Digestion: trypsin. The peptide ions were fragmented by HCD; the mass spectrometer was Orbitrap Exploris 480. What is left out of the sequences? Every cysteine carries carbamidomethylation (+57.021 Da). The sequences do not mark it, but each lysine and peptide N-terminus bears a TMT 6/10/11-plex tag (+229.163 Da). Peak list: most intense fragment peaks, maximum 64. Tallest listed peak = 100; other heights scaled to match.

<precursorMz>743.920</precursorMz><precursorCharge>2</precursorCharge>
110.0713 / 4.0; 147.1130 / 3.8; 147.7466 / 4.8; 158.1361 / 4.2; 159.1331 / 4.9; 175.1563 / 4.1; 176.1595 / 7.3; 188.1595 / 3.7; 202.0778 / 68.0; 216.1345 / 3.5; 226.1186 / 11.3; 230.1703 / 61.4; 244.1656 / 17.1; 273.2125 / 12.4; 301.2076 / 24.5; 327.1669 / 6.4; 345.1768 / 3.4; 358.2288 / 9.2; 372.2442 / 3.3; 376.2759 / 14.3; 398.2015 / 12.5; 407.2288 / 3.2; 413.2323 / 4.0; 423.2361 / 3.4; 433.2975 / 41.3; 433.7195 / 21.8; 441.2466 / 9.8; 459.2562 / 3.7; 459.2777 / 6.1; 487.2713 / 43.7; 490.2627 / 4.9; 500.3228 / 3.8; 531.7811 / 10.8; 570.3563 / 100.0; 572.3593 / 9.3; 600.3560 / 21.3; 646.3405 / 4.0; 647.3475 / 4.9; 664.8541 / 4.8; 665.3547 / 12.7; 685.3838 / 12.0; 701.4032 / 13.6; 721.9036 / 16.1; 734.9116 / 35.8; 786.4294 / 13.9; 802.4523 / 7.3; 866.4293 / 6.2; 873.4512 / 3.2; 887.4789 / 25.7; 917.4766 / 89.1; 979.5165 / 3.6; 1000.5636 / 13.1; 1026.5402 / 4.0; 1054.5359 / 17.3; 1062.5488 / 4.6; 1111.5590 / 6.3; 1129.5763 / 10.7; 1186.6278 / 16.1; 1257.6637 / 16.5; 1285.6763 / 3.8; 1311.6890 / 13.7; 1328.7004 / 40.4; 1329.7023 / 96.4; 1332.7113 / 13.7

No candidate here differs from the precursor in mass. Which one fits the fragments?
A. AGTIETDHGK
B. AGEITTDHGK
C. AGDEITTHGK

B = AGEITTDHGK.

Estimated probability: 90%
Alternative assignments: AGELTTDHGK (10%)
Assignments (first sequence): {"immonium H": 110.0713, "intact tag": 230.1703, "a1": 273.2125, "b1": 301.2076, "b2": 358.2288, "y1": 376.2759, "y2": 433.2975, "a3": 459.2777, "b3": 487.2713, "y3": 570.3563, "a4": 572.3593, "b4": 600.3560, "y4": 685.3838, "b5": 701.4032, "prec-H2O(2+)": 734.9116, "y5": 786.4294, "b6": 802.4523, "y6": 887.4789, "b7": 917.4766, "y7": 1000.5636, "a8": 1026.5402, "b8": 1054.5359, "b9": 1111.5590, "y9": 1186.6278}